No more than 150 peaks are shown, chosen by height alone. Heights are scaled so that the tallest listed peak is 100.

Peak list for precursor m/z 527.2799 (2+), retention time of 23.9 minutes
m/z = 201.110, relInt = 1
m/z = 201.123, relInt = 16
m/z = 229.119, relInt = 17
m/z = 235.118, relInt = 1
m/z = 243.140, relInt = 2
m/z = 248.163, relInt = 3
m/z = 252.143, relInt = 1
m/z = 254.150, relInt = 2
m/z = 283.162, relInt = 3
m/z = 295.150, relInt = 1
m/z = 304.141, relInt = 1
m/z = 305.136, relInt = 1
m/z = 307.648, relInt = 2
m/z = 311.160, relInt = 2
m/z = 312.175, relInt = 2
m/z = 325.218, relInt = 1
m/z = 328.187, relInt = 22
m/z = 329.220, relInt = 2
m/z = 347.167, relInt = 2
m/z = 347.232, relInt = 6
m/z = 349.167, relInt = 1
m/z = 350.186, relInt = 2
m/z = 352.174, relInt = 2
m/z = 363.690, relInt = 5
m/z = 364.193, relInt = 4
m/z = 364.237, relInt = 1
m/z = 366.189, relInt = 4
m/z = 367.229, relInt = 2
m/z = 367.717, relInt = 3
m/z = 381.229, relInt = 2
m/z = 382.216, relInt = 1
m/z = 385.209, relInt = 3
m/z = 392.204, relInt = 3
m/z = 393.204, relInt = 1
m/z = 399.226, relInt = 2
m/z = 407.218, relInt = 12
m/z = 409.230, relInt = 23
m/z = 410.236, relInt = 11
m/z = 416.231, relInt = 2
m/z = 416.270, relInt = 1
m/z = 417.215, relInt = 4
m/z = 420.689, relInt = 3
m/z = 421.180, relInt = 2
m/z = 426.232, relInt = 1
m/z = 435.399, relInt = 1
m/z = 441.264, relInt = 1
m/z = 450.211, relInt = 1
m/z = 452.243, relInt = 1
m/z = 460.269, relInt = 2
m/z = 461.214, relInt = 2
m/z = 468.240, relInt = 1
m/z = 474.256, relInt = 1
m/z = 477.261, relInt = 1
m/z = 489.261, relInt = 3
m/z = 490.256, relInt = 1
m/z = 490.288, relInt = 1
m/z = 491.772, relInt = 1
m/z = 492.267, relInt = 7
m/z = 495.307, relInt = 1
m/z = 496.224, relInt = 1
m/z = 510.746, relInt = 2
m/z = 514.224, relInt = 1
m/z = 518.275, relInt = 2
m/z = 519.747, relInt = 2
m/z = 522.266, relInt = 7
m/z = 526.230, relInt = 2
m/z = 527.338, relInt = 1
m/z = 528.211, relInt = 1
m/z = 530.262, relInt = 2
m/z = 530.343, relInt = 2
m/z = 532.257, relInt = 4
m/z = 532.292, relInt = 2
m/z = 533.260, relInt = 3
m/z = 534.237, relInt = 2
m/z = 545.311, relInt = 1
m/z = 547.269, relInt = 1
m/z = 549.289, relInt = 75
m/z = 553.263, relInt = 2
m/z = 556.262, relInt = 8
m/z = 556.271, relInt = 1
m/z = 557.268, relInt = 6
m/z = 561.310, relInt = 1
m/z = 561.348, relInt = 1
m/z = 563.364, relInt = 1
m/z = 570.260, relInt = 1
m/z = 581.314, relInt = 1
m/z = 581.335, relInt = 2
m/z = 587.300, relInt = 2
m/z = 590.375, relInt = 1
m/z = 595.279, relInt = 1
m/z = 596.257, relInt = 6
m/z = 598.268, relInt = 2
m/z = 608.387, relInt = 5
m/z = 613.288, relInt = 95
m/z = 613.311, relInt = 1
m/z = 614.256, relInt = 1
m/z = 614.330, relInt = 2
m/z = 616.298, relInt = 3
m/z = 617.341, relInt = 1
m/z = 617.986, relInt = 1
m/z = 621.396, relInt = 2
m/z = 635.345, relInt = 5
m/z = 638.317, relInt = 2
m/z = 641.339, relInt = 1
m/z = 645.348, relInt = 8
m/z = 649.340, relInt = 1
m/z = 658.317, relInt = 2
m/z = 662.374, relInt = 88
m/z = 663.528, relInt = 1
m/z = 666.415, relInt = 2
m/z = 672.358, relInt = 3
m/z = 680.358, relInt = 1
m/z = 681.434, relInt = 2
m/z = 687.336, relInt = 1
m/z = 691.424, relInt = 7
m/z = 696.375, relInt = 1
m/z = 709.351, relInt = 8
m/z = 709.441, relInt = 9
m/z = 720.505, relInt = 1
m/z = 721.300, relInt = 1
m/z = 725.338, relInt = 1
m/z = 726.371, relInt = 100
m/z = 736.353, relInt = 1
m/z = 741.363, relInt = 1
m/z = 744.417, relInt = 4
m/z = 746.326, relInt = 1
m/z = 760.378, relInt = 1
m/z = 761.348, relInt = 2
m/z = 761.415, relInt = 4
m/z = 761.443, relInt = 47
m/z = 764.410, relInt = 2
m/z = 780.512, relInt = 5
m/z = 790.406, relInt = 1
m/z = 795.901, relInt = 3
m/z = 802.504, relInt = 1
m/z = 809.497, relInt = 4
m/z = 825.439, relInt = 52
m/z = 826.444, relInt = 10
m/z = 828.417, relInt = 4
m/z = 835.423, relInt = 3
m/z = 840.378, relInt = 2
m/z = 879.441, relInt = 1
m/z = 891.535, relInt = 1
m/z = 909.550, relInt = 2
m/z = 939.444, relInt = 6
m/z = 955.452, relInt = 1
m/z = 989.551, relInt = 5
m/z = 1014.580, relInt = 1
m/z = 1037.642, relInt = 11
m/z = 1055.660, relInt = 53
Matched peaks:
- 312.175: y2
- 409.230: y3
- 556.262: y4
- 613.288: y5
- 726.371: y6
- 363.690: y6 2+
- 825.439: y7
- 229.119: b2
- 328.187: b3
- 879.441: b8
- 295.150: y2-NH3
- 392.204: y3-NH3
- 492.267: y4-CH4SO
- 549.289: y5-CH4SO
- 596.257: y5-NH3
- 662.374: y6-CH4SO
- 709.351: y6-NH3
- 761.443: y7-CH4SO
- 201.123: a2
- 518.275: p-H2O 2+
- 235.118: internal PH
- 417.215: internal VLGM[Oxidation]
- 364.193: y6 2+ isotope
- 393.204: y3-NH3 isotope
- 410.236: y3 isotope
- 557.268: y4 isotope
- 826.444: y7 isotope
Best candidate: DIVLGM[Oxidation]PHR (99%)
Chemical formula: C45H76N14O13S
Mass error: +1.5 ppm
Matched intensity: 65%
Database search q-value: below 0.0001
Protein: 2-oxoglutarate dehydrogenase E1 component (sucA, A0A0H3C4B5)

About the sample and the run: In terms of species, the sample is from Caulobacter vibrioides NA1000. Experimental condition: strain: NA1000; material: whole cells. Protein digestion was performed with trypsin. The peptides were measured on timsTOF Pro.